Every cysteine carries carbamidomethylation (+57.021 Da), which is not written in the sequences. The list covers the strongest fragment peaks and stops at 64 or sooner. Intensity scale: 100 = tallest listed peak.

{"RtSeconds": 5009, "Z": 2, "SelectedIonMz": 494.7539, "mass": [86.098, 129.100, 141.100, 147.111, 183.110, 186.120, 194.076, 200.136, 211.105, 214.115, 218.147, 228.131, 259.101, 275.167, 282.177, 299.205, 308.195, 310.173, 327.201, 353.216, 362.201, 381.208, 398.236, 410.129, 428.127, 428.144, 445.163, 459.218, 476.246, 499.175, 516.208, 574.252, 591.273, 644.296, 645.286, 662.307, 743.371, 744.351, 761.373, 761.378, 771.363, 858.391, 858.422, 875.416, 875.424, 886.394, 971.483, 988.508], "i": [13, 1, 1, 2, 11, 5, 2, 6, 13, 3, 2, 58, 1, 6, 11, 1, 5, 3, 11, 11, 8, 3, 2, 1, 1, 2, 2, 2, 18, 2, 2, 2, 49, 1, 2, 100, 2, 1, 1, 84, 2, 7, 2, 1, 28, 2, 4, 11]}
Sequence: LNVADNSGAK
P(correct): 99%
Molecular formula: C40H69N13O16; Share of listed intensity explained: 86%; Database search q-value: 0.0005; Protein's organism: Helicobacter pylori; Residues whose order the peaks leave open: none
Assigned peaks: 86.10 immonium L/I; 129.10 y1-H2O; 147.11 y1; 186.12 internal NV-CO; 200.14 a2; 211.11 b2-NH3; 214.12 internal NV; 218.15 y2; 228.13 b2; 259.10 internal NSG; 275.17 y3; 299.21 a3; 310.17 b3-NH3; 327.20 b3; 362.20 y4; 381.21 b4-NH3; 398.24 b4; 459.22 y5-NH3; 476.25 y5; 574.25 y6-NH3; 591.27 y6; 644.30 y7-H2O; 645.29 y7-NH3; 662.31 y7; 743.37 y8-H2O; 744.35 y8-NH3; 761.38 y8; 771.36 b8; 858.39 y9-NH3; 875.42 y9

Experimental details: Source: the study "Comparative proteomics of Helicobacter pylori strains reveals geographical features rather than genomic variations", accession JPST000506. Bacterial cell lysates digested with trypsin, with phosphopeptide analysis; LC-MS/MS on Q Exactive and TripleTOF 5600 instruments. The protease here was trypsin.